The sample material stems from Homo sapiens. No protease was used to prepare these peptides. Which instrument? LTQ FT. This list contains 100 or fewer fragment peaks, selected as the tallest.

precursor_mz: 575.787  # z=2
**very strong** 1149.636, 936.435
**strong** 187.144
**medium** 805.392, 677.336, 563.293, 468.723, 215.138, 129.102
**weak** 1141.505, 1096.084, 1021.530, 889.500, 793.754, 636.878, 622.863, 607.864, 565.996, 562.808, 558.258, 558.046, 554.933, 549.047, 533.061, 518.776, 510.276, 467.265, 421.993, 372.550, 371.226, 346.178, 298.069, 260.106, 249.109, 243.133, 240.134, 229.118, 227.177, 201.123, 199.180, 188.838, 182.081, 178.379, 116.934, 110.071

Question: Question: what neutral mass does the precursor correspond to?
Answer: Take the m/z, subtract 1.00728, multiply what remains by 2, and you get 1149.559 Da.

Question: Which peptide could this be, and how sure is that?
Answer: TIMQNPRQY 99%

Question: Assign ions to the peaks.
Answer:
y7	936.435
a2	187.144
y4	563.293
y6	805.392
y5	677.336
b2	215.138
y7++	468.723
internal MQ	260.106
b3	346.178
y1	182.081

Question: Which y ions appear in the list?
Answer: y1, y4, y5, y6 and y7.